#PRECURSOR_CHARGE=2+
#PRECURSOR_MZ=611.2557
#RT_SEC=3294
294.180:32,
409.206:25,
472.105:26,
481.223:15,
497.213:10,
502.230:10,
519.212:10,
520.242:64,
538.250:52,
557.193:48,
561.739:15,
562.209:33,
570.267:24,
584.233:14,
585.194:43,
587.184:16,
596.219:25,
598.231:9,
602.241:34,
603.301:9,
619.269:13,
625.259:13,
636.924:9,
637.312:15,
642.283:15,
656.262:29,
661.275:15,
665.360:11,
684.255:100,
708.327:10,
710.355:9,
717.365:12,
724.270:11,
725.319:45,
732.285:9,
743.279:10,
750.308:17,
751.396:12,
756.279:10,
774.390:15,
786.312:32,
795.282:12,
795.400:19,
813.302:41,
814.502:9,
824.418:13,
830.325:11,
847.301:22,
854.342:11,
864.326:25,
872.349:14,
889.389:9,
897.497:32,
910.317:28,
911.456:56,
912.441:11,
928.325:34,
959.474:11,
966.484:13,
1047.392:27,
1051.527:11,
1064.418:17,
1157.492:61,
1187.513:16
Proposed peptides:
1. GM[Oxidation]QDLVEDFK, carrying an aluminium ion in place of three protons (+23.958 Da) at an undetermined site 90%
Protein: Keratin, type II cytoskeletal 6A (KRT6A, P02538)
Residues: 241-250
Species: Homo sapiens
Fragment assignments: {"b6": 684.255, "y4-H2O": 520.242, "y4": 538.250, "a5": 557.193, "b5": 585.194, "b7": 813.302, "prec-H2O++": 602.241, "b8": 928.325, "y2": 294.180, "a6": 656.262, "b8-H2O": 910.317, "b4": 472.105, "b8-CH4SO": 864.326, "y3": 409.206, "y5": 637.312, "y7-NH3": 872.349, "b7-H2O": 795.282, "y7": 889.389}

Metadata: Species sampled: Homo sapiens. Sample details: material: esophageal biopsy. Proteins were proteolysed with trypsin. Acquisition was done on timsTOF Pro 2.